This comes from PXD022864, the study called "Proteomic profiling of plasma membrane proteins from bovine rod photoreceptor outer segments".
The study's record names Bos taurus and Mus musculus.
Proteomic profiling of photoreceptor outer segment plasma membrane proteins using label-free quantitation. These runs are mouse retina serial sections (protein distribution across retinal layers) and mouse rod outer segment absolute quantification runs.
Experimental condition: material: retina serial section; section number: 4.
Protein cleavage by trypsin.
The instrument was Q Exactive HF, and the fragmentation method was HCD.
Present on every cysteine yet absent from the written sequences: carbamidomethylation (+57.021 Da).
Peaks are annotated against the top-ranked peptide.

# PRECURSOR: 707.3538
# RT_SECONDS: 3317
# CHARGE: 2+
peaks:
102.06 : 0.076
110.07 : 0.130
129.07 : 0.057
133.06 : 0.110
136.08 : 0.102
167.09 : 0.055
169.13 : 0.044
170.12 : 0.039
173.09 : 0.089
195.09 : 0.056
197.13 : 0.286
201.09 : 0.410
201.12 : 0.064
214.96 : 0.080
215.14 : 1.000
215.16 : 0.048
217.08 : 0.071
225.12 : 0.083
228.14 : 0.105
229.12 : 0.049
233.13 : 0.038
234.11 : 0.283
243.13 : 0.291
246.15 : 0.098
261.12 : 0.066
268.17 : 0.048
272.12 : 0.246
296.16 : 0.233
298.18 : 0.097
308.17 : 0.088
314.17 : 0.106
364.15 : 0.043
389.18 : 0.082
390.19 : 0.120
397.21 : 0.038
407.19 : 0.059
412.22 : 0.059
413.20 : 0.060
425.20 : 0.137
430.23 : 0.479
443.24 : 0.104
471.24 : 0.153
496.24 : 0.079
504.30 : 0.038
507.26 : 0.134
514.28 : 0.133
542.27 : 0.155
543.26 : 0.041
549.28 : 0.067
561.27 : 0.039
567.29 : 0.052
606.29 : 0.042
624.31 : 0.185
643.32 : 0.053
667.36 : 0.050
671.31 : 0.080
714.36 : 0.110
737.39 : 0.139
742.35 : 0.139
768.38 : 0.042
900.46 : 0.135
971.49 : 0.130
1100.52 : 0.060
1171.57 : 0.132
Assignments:
mz,ion
133.06,y1
234.11,y2
430.23,y4
567.29,y5
624.31,y6
737.39,y7
900.46,y8
971.49,y9
1171.57,y11
243.13,b2
314.17,b3
217.08,y2-17
412.22,y4-18
413.20,y4-17
549.28,y5-18
225.12,b2-18
296.16,b3-18
425.20,b4-18
496.24,b5-18
102.06,a1
215.14,a2
167.09,internal GH-28
169.13,internal PV-28
173.09,internal AE-28
195.09,internal GH
197.13,internal PV
201.09,internal AE
201.12,internal VT
272.12,internal AEA
298.18,internal PVT
308.17,internal LGH
364.15,internal EAY
471.24,internal YLGH
110.07,imm. H
136.08,imm. Y
What it could be:
  EIAEAYLGHPVTN (confidence 0.99)
PTMs: none
Formula: C63H96N16O21
Theoretical neutral mass: 1412.6936 Da
Intensity explained: 73%
Bond coverage: 10 of 12
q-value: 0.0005
Precursor neutral mass: 1412.693 Da